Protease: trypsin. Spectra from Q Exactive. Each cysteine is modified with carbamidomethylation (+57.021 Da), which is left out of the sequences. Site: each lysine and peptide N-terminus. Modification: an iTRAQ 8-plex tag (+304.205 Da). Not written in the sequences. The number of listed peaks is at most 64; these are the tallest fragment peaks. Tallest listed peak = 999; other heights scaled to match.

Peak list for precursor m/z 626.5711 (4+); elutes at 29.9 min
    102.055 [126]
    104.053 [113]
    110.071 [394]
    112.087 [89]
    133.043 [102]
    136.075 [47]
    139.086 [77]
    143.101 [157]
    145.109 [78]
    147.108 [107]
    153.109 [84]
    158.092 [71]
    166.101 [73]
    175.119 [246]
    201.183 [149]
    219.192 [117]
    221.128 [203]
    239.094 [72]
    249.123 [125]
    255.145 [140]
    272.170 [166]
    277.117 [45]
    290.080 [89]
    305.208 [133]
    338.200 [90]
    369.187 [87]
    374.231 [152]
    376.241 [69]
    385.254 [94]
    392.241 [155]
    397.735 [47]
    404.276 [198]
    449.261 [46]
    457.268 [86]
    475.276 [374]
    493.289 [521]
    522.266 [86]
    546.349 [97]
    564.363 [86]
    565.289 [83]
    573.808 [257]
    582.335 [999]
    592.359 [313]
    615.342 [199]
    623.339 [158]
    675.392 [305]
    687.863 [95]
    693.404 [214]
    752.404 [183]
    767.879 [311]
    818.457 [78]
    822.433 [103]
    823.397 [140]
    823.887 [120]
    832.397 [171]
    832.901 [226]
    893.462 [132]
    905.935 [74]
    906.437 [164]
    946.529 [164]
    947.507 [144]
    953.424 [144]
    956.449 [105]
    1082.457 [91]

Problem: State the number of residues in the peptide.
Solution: 19 residues in total.

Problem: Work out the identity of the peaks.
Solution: 175.119 [y1 +R] | 272.170 [y2 +P] | 582.335 [y5 +PVN] | 573.808 [y10++] | 623.339 [y11++ +V] | 687.863 [y12++ +E] | 767.879 [y13++ +C] | 832.397 [y14++ +E] | 905.935 [y15++ +F] | 956.449 [y16++ +T] | 392.241 [b1 +S] | 493.289 [b2 +T] | 592.359 [b3 +V] | 693.404 [b4 +T] | 158.092 [y1-NH3] | 255.145 [y2-NH3] | 369.187 [y3-NH3] | 565.289 [y10-NH3++] | 823.397 [y14-H2O++] | 823.887 [y14-NH3++] | 475.276 [b2-H2O] | 675.392 [b4-H2O] | 564.363 [a3] | 221.128 [TF-CO internal] | 249.123 [TF internal] | 277.117 [FE internal] | 290.080 [EC internal] | 102.055 [immonium E] | 110.071 [immonium H] | 112.087 [immonium R-NH3] | 133.043 [immonium C(cam)] | 832.901 [y14++ isotope]

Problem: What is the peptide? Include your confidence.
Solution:
  STVTFECEVGHVRDPVNPR [0.99]

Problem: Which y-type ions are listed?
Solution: y1, y2, y5, y10, y11, y12, y13, y14, y15 and y16.

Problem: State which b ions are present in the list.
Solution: b1, b2, b3 and b4.

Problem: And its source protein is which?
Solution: Putative regulator of complement activation group 2 gene 1 (RCA2.1, A0A3Q9VGD5), residues 52 to 70.

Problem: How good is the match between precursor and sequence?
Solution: m/z calculated: 626.5721. Resulting error: -1.6 ppm.